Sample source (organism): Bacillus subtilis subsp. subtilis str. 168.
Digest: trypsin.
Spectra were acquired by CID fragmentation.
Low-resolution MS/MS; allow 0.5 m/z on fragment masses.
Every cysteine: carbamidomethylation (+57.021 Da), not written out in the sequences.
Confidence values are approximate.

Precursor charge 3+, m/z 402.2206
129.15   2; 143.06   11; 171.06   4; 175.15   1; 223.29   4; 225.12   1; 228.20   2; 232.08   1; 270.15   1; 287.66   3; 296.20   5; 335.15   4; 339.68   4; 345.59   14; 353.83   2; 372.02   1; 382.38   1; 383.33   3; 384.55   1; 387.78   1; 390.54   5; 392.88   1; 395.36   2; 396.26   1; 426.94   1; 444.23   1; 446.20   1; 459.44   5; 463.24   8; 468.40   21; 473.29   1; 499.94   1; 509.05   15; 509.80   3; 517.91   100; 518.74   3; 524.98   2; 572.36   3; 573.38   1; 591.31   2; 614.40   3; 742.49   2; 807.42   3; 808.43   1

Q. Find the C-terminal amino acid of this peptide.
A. The residue is arginine (R).

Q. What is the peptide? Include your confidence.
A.
- GIVKTDKQCR (99%)

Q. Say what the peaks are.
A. a2 = 143.06; b2 = 171.06; y4²⁺ = 296.20; y2 = 335.15; y8³⁺ = 345.59; y9³⁺ = 383.33; y6-H2O²⁺ = 395.36; y7-H2O²⁺ = 459.44; y3 = 463.24; y7²⁺ = 468.40; y8-H2O²⁺ = 509.05; y8²⁺ = 517.91; b6 = 614.40; b7 = 742.49; y6 = 807.42; y6 iso1 = 808.43

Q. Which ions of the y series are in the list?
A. y2, y3, y4, y6, y7, y8 and y9.